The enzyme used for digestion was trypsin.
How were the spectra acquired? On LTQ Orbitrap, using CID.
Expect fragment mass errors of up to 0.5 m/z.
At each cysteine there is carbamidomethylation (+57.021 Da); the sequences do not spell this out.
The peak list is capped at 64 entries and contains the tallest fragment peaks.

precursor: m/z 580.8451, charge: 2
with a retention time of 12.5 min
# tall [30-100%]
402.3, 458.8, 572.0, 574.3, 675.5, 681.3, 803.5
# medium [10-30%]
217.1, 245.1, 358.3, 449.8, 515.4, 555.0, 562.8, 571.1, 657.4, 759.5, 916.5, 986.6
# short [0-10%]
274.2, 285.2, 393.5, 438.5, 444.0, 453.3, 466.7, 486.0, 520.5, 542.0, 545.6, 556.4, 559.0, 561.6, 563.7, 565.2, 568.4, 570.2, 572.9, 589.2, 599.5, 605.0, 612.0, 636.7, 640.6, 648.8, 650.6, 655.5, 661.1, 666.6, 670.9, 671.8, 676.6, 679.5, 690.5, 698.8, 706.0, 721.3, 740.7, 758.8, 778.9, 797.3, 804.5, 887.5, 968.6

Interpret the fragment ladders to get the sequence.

From precursor m/z 580.8451 and charge 2+, the neutral mass comes to 1159.676 Da.

y ladder from the C-terminus, baseline water + proton = 19.018:
y2 274.2: +255.2 = tentatively R + V, order unknown
y3 402.3: +128.1 = K/Q
y5 574.3: +172.0 = tentatively A + T, or D + G, order unknown
y6 675.5: +101.2 = T
y7 803.5: +128.0 = K/Q
y8 916.5: +113.0 = L/I
Difference between MH+ and the last y ion: 244.2 = tentatively D + E, or F + P, or L/I + M, or M(+15.99) + P, order unknown

b series, reading in from the N-terminus, initial value a proton (1.007):
b2 245.1: +244.1 = tentatively D + E, or F + P, or L/I + M, or M(+15.99) + P, order unknown
b3 358.3: +113.2 = L/I
b? 759.5: +401.2 = residues not identified by this step
b? 887.5: +128.0 = K/Q
b? 986.6: +99.1 = V
Step from the final b ion to the whole peptide (MH+ - H2O): 156.1 = R

Sequence with mass gaps: [gap 244.1]L(K/Q)T[gap 172.0](K/Q)VR. Any L could be I.

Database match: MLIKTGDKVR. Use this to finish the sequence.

ML weighs 244.125, for the gap of 244.1.
GD weighs 172.048, for the gap of 172.0.
The peptide's calculated mass is 1159.675 Da.

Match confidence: 99%
Identified fragments: 274.2 y2; 402.3 y3; 574.3 y5; 675.5 y6; 803.5 y7; 916.5 y8; 458.8 y8++; 515.4 y9++; 245.1 b2; 358.3 b3; 759.5 b7; 887.5 b8; 986.6 b9; 556.4 y5-H2O; 657.4 y6-H2O; 449.8 y8-H2O++; 968.6 b9-H2O; 217.1 a2; 572.0 precursor-H2O++; 676.6 y6 13C; 804.5 y7 13C